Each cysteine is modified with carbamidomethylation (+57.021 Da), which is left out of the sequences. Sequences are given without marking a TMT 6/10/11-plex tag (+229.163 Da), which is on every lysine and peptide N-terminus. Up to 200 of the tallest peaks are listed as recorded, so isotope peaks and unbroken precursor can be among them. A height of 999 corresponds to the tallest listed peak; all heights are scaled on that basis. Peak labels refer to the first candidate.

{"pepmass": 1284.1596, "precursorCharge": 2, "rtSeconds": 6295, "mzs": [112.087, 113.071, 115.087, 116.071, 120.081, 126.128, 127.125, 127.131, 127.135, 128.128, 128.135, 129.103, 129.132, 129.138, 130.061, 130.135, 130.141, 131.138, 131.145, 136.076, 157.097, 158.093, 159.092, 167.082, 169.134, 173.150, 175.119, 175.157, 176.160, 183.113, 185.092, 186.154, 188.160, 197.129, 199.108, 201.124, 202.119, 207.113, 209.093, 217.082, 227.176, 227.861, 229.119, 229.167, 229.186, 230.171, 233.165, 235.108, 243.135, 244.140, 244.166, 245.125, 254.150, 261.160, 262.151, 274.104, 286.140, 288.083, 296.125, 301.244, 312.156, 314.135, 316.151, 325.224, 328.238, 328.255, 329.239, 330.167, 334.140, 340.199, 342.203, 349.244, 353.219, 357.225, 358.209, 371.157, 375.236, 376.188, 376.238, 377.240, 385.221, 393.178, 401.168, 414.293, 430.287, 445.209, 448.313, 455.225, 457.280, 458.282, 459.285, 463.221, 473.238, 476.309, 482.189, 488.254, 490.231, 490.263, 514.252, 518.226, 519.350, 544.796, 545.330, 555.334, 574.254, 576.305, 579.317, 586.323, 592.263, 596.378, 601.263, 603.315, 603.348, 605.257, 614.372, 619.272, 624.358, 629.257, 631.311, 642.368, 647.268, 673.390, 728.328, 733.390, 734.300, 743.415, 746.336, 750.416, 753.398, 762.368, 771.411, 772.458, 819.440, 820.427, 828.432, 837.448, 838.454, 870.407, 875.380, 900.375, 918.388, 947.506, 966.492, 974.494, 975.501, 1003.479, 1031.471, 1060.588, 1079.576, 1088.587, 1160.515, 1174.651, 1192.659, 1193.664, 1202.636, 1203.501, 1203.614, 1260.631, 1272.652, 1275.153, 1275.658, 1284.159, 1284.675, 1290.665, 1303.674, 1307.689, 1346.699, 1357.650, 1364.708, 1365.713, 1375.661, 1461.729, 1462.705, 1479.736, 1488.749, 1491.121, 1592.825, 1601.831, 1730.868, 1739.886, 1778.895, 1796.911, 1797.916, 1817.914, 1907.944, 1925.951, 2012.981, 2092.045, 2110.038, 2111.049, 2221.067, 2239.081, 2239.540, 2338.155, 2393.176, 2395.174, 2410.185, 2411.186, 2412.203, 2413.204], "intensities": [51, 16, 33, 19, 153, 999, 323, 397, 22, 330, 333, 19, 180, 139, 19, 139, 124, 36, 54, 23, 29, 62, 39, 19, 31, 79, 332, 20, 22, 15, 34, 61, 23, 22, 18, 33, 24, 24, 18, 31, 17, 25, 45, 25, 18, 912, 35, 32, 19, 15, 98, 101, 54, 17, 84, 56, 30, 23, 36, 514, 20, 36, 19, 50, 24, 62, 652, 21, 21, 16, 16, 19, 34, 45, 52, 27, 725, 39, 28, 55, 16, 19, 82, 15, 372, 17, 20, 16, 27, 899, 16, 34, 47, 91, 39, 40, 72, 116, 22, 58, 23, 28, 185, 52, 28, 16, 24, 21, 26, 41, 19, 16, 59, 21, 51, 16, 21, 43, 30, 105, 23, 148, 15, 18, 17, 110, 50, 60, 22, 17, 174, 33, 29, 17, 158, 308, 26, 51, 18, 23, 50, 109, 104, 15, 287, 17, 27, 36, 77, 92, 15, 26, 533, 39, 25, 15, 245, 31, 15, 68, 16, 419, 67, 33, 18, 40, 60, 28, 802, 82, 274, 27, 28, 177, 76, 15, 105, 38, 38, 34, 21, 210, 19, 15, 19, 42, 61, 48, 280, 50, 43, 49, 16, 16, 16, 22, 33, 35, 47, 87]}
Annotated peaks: 175.119 y1 +R, 262.151 y2 +S, 375.236 y3 +L, 490.263 y4 +D, 603.348 y5 +L, 750.416 y6 +F, 837.448 y7 +S, 966.492 y8 +E, 1079.576 y9 +I, 1192.659 y10 +L, 1307.689 y11 +D, 1364.708 y12 +G, 1479.736 y13 +D, 1592.825 y14 +I, 1739.886 y15 +F, 1796.911 y16 +G, 1925.951 y17 +E, 2012.981 y18 +S, 2110.038 y19 +P, 2239.081 y20 +E, 329.239 b1 +V, 458.282 b2 +E, 555.334 b3 +P, 642.368 b4 +S, 771.411 b5 +E, 828.432 b6 +G, 975.501 b7 +F, 1088.587 b8 +I, 1203.614 b9 +D, 1260.631 b10 +G, 1375.661 b11 +D, 1488.749 b12 +L, 1601.831 b13 +I, 1730.868 b14 +E, 1817.914 b15 +S, 158.093 y1-NH3, 244.140 y2-H2O, 245.125 y2-NH3, 357.225 y3-H2O, 358.209 y3-NH3, 473.238 y4-NH3, 586.323 y5-NH3, 733.390 y6-NH3, 819.440 y7-H2O, 820.427 y7-NH3, 1174.651 y10-H2O, 1290.665 y11-NH3, 1346.699 y12-H2O, 1461.729 y13-H2O, 1462.705 y13-NH3, 1778.895 y16-H2O, 1907.944 y17-H2O, 2092.045 y19-H2O, 2221.067 y20-H2O, 624.358 b4-H2O, 753.398 b5-H2O, 1357.650 b11-H2O, 301.244 a1, 430.287 a2, 614.372 a4, 743.415 a5, 947.506 a7, 1060.588 a8, 1275.153 prec-H2O^2, 1284.159 prec^2, 157.097 PS-CO internal, 167.082 PS-H2O internal, 183.113 LS-H2O internal, 185.092 PS internal, 201.124 LS internal, 207.113 SF-CO internal, 217.082 SE internal, 227.176 LI internal, 229.119 ID internal, 233.165 FI-CO internal, 235.108 SF internal, 243.135 IE internal, 261.160 FI internal, 274.104 SEG internal, 286.140 IDG internal, 288.083 DGD internal, 296.125 EPS-H2O internal, 312.156 IES-H2O internal, 314.135 EPS internal, 316.151 DLS internal, 330.167 IES internal, 334.140 EGF internal, 342.203 DLI internal, 371.157 PSEG internal, 376.188 FID internal, 401.168 IDGD internal, 463.221 SFLD internal, 518.226 PSEGF internal, 631.311 PSEGFI internal, 112.087 imm(R-NH3), 120.081 imm(F), 230.171 tag ion, 126.128 reporter, 127.125 reporter, 127.131 reporter, 127.135 reporter, 128.128 reporter, 128.135 reporter, 129.132 reporter, 129.138 reporter, 130.135 reporter, 130.141 reporter, 131.138 reporter, 131.145 reporter, 376.238 y3 isotope, 459.285 b2 isotope, 838.454 y7 isotope, 1193.664 y10 isotope, 1275.658 prec-H2O^2 isotope, 1365.713 y12 isotope, 1797.916 y16 isotope, 2111.049 y19 isotope
Candidates, best first:
1. VEPSEGFIDGDLIESFLDLSR (99%)
Chemical formula: C112[13C]4H180N25[15N]O39 | Calculated monoisotopic mass: 2566.3006 Da | Mass error: +1.6 ppm | Cleavages seen: 20 of 20 | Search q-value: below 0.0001 | From protein: DNA damage-binding protein 1 (pic, Q9XYZ5) | Protein's organism: Drosophila melanogaster | Measured neutral mass: 2566.305 Da | Stretches of unproven order: none

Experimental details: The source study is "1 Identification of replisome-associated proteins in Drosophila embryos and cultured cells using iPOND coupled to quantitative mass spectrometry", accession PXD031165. Taxonomy: Drosophila melanogaster. EdU pulse (about 10 min) or thymidine chase (30 min), formaldehyde fixation, click biotinylation, streptavidin capture; trypsin digestion, TMT10plex labelling, MudPIT LC-MS/MS on Exploris 480 (embryos) or Q Exactive HF (S2 cells), Proteome Discoverer search results. Recorded for this sample: extract: iPOND streptavidin pull-down of EdU-labelled nascent chromatin; multiplexed conditions: EdU pulse and thymidine chase replicates. The proteins had been digested by trypsin. Precursor fragmentation: HCD.